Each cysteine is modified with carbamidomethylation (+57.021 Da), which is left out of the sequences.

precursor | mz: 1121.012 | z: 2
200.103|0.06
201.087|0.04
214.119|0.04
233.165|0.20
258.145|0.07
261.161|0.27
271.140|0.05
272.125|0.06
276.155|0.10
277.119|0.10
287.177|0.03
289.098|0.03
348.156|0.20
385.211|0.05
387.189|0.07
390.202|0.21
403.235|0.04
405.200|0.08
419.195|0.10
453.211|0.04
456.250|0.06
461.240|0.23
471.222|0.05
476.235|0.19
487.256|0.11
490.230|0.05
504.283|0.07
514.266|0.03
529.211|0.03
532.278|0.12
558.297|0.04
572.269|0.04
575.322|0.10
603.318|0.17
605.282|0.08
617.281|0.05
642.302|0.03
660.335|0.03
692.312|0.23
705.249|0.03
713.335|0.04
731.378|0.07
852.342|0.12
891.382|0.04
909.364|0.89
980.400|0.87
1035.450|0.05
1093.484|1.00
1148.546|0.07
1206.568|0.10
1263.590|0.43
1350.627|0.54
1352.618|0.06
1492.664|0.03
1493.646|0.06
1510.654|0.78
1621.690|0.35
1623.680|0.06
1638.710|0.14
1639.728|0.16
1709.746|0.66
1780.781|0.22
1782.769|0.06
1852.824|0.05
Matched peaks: 1093.484 = y_10 | 909.364 = y_8 | 980.400 = y_9 | 1510.654 = y_14 | 1709.746 = y_16 | 1350.627 = y_13 | 1263.590 = y_12 | 1621.690 = y_15-17 | 261.161 = b_2 | 461.240 = b_4 | 692.312 = y_6 | 1780.781 = y_17 | 390.202 = b_3 | 233.165 = a_2 | 348.156 = int(FEA) | 476.235 = y_4 | 603.318 = b_6 | 1638.710 = y_15 | 852.342 = y_7 | 532.278 = b_5 | 419.195 = int(FEAA) | 276.155 = y_2 | 1206.568 = y_11 | 277.119 = int(FE) | 575.322 = a_6 | 405.200 = y_3 | 605.282 = y_5 | 504.283 = a_5 | 387.189 = y_3-18 | 258.145 = y_2-18 | 731.378 = b_7 | 1148.546 = b_11 | 272.125 = int(EAA) | 200.103 = int(AQ) | 1035.450 = b_10 | 271.140 = int(AAQ) | 214.119 = int(AAA) | 201.087 = int(EA) | 289.098 = int(QC) | 514.266 = b_5-18
Top hit: LFEAAAQCSGILAGCSEAEEK (secure, 99%)
Monoisotopic mass: 2240.0089 Da | Bonds covered: 18 of 20 | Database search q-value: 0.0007 | Protein match: Octaprenyl diphosphate synthase (ispB, A0A7H8UCN1) | Protein positions: 174-194

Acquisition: Derived from Enterobacter cloacae. Conditions of this sample: strain: ATCC 23355; material: cell lysate; extract: streptavidin enrichment of click-labelled proteins. The protease used was trypsin. Run on Q Exactive Plus. Fragments with a clear isotope pattern were recalculated as singly charged ions.